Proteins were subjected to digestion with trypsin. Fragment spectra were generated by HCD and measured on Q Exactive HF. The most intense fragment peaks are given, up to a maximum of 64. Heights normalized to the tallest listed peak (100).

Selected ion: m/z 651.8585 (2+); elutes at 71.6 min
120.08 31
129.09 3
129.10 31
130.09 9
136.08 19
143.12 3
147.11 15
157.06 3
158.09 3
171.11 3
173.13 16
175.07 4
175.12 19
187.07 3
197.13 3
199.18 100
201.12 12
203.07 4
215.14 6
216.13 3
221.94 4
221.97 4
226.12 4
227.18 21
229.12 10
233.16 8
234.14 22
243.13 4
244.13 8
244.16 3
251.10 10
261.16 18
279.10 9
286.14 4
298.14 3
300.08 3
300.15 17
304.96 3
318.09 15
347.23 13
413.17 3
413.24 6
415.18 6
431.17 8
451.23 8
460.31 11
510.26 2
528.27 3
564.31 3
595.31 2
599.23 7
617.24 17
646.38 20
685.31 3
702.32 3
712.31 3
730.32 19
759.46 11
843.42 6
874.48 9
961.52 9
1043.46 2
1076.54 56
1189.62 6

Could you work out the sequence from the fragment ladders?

With a charge of 2+, the precursor at m/z 651.8585 amounts to 1301.702 Da as a neutral molecule.

The y ions, taken from the C-terminus, build up from water plus a proton (19.018):
y1 147.11: +128.09 = K
y2 234.14: +87.03 = S
y3 347.23: +113.09 = L/I
y4 460.31: +113.08 = L/I
y 646.38: +186.07 = possibly W, or A + D, or E + G
y 759.46: +113.08 = L/I
y 874.48: +115.02 = D
y 961.52: +87.04 = S
y 1076.54: +115.02 = a mass that would fit D
y 1189.62: +113.08 = L/I
Mass difference, last y ion to MH+: 113.09 = L/I

b fragments, read from the N-terminus, starting with one proton (1.007):
b2 227.18: +226.17 = a mass that would fit L/I + L/I
b 843.42: +616.24 = a gap, not read here

Sequence with mass gaps: LL<gap 115.02>SDL<gap 186.07>LLSK. Any L could be I.

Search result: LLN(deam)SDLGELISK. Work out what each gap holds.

115.02 = N(deam) (calculated 115.027)
186.07 = GE (calculated 186.064)
Its calculated mass is 1301.708 Da, and the precursor gives 1301.702.

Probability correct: 99%
Identified fragments: [(129.10, "y1-H2O"), (130.09, "y1-NH3"), (143.12, "int LG-CO"), (147.11, "y1"), (171.11, "int LG"), (173.13, "int IS-CO"), (175.07, "int N(deam)S-CO"), (187.07, "int GE"), (199.18, "a2"), (201.12, "int IS"), (203.07, "int N(deam)S"), (215.14, "int EL-CO"), (216.13, "y2-H2O"), (227.18, "b2"), (229.12, "int LN(deam)"), (234.14, "y2"), (243.13, "int EL"), (300.08, "int N(deam)SD-H2O"), (300.15, "int LGE"), (318.09, "int N(deam)SD"), (347.23, "y3"), (413.24, "int LGEL"), (415.18, "int DLGE"), (431.17, "int LN(deam)SD"), (460.31, "y4"), (595.31, "y11^2"), (646.38, "y6"), (759.46, "y7"), (843.42, "b8"), (874.48, "y8"), (961.52, "y9"), (1076.54, "y10"), (1189.62, "y11")]